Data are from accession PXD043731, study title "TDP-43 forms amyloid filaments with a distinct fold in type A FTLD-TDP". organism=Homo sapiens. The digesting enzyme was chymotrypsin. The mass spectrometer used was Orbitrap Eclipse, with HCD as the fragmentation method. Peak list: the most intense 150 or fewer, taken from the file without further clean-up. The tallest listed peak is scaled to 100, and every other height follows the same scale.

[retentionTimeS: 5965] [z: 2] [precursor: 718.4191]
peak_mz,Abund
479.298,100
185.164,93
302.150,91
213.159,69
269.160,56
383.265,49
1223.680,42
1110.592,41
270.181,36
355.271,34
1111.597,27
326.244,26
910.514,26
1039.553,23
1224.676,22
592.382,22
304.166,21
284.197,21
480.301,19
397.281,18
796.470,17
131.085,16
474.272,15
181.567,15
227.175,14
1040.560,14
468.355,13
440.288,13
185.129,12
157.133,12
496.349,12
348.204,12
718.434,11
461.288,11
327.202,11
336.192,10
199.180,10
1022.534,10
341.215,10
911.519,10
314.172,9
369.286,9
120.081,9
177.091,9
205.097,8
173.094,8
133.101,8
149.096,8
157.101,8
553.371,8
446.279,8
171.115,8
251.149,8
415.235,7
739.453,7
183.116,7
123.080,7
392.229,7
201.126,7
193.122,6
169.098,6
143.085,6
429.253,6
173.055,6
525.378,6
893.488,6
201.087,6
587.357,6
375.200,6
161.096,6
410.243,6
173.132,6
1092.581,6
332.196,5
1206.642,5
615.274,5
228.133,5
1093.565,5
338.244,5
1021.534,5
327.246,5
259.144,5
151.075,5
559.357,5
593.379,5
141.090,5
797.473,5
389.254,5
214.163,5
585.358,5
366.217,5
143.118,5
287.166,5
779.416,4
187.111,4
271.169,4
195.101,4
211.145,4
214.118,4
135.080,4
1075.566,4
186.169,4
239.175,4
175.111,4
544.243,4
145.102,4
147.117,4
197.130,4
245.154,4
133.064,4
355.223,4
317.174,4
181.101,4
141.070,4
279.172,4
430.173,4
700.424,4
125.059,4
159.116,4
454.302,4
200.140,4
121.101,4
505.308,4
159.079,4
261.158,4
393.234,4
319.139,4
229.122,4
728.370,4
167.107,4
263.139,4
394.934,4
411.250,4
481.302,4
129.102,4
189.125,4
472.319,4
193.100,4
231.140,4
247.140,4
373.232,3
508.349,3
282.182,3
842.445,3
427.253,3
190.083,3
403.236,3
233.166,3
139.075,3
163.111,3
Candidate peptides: {"VILAENGFLPIHL": "confident, 99%"}
Elemental formula: C69H110N16O17
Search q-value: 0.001
Protein match: Sodium/potassium-transporting ATPase subunit alpha-1 (ATP1A1, P05023)
Residues: 871-883
Taxon: Homo sapiens
Precursor neutral mass: 1434.824 Da
Stretches of unproven order: V1-I2, P10-I11, H12-L13
Annotation:
120.08 → imm. F
157.13 → int(LA-CO)
173.09 → int(AE-CO)
185.13 → int(LA)
185.16 → a2
186.17 → a2+i
199.18 → int(IL-CO)
201.09 → int(AE)
205.10 → int(GF)
211.15 → int(LP)
213.16 → b2
214.16 → b2+i
227.18 → int(IL)
233.17 → int(FL-CO)
251.15 → y2-H2O
261.16 → int(FL)
269.16 → y2
314.17 → int(LAE)
319.14 → int(NGF)
326.24 → b3
327.25 → b3+i
348.20 → int(PIH)
369.29 → a4
397.28 → b4
415.24 → int(GFLP)
427.25 → int(ILAE)
461.29 → y4-H2O
479.30 → y4
480.30 → y4+i
481.30 → y4+2i
592.38 → y5
593.38 → y5+i
739.45 → y6
796.47 → y7
797.47 → y7+i
893.49 → y8-NH3
910.51 → y8
911.52 → y8+i
1022.53 → y9-NH3
1039.55 → y9
1040.56 → y9+i
1092.58 → y10-H2O
1093.57 → y10-NH3
1110.59 → y10
1111.60 → y10+i
1206.64 → y11-NH3
1223.68 → y11
1224.68 → y11+i